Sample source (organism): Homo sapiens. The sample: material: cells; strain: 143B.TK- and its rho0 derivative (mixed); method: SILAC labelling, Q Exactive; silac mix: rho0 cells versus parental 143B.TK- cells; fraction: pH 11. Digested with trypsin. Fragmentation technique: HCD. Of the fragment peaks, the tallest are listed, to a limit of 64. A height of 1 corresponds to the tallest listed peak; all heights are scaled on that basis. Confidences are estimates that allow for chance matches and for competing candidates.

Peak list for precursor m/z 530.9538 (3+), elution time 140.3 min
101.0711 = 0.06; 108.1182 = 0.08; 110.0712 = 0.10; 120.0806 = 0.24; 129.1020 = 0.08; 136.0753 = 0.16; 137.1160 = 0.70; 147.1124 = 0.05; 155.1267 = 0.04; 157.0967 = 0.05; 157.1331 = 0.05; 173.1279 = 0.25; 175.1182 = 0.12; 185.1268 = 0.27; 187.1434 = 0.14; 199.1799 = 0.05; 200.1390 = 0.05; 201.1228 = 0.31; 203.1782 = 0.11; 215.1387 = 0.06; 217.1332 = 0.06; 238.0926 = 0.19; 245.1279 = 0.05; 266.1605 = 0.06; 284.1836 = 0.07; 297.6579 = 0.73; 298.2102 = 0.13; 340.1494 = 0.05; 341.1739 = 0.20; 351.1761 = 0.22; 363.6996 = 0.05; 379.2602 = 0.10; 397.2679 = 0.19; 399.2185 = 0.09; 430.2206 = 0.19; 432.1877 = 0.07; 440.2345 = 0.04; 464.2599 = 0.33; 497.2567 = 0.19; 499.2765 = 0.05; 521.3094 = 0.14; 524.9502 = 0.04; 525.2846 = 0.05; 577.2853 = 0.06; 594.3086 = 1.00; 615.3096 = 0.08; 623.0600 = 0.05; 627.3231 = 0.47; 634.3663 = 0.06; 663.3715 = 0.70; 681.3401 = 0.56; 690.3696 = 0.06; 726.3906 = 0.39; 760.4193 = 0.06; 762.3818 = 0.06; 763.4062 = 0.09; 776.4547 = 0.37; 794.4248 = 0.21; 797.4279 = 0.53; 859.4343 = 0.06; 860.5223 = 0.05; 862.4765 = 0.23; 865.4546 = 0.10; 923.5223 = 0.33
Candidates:
* [Carbamyl]-GHLLYVALSPGQHR (almost certain)
Theoretical neutral mass: 1589.8427 Da
Backbone bonds with an ion: 11 of 13
From protein: Phosphoribosylformylglycinamidine synthase (PFAS, O15067)
Protein's organism: Homo sapiens
Neutral mass: 1589.840 Da
What each peak is: imm. Q = 101.0711 | imm. H = 110.0712 | imm. Y = 136.0753 | AL-28 internal = 157.1331 | LS-28 internal = 173.1279 | y1 = 175.1182 | AL internal = 185.1268 | LS internal = 201.1228 | b2 = 238.0926 | y5(2+) = 297.6579 | y6(2+) = 341.1739 | b3 = 351.1761 | b6(2+) = 363.6996 | b7(2+) = 399.2185 | y3 = 440.2345 | b4 = 464.2599 | y4 = 497.2567 | b9(2+) = 499.2765 | precursor-18(3+) = 524.9502 | precursor-18(3+) M+1 = 525.2846 | y5-17 = 577.2853 | y5 = 594.3086 | b5 = 627.3231 | y6 = 681.3401 | b6 = 726.3906 | y7 = 794.4248 | b7 = 797.4279 | y8 = 865.4546